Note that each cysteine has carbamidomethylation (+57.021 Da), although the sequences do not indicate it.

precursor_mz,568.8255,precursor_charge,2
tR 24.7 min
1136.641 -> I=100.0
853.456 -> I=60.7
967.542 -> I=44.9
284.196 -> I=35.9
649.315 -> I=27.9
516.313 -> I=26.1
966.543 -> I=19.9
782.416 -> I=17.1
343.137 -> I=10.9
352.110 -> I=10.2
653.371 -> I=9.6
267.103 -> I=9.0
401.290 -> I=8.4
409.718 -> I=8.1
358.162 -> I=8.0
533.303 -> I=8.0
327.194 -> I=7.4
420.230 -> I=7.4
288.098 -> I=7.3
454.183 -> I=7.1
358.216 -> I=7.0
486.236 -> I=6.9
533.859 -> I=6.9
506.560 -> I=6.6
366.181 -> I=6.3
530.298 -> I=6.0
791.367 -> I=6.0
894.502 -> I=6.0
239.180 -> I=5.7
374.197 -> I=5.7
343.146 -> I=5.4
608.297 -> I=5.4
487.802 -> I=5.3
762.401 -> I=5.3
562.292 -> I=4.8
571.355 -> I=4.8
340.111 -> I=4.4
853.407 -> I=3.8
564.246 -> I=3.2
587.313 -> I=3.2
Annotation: 401.290 y3+ +ILR, 516.313 y4+ +D, 653.371 y5+ +H, 327.194 y5++, 782.416 y6+ +E, 853.456 y7+ +A, 966.543 y8+ +I, 533.303 y9++ +V, 284.196 b3+ +AVI, 1136.641 parent+
Peptide: AVIAEHDILR (99%)
Modified residues: none; Bond coverage: 7 of 9; Protein match: Hypothetical CobW (BruAb1_1308, Q57CJ1); Residues: 278-287; Protein's organism: Brucella abortus; Neutral mass: 1135.636 Da

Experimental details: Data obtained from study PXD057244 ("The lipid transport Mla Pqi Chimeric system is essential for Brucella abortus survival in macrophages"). This one is from Brucella abortus. Recorded for this sample: material: cell lysate; extract: Strep-tag affinity pull-down of MpcA (MagStrep XT beads). Proteins were subjected to digestion with trypsin. Run on timsTOF Pro.